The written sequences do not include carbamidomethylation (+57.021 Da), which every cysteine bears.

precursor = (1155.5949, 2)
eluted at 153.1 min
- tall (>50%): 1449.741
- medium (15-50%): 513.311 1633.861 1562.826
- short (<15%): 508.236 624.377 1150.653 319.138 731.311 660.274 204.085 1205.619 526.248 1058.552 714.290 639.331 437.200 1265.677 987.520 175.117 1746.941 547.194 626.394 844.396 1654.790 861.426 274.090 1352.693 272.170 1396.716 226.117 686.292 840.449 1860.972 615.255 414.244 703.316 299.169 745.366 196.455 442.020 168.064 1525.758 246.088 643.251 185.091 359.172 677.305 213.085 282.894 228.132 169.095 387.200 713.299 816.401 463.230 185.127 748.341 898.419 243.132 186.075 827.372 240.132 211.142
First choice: NGFMNLALPFFAFSEPIAAPR
Est. probability: 99%
Share of listed intensity explained: 63%; Bond coverage: 15 of 20; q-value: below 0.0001; Residues the ladder does not order: N1-F3, S14-E15, P16-I17
Explained peaks: 1449.74 [y13]; 1633.86 [y15]; 1562.83 [y14]; 624.38 [y6]; 319.14 [b3]; 731.31 [b7-NH3]; 660.27 [b6-NH3]; 1205.62 [y11]; 1058.55 [y10]; 987.52 [y9]; 175.12 [y1]; 1746.94 [y16]; 547.19 [b5-NH3]; 844.40 [b8-NH3]; 861.43 [b8]; 1352.69 [y12]; 272.17 [y2]; 840.45 [y8]; 1860.97 [y17]; 414.24 [y4]; 299.17 [int NLA]; 246.09 [int MN]; 359.17 [int MNL]; 677.31 [b6]; 228.13 [int NL]; 169.10 [int AP]; 463.23 [int PFFA]; 185.13 [int LA]; 748.34 [b7]; 240.13 [int AAP]; 211.14 [int LP]

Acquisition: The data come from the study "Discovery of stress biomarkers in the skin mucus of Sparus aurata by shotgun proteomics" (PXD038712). organism=Sparus aurata. The sample: material: skin mucus; treatment: hypoxia. For digestion, trypsin was used. Acquisition instrument: Q Exactive.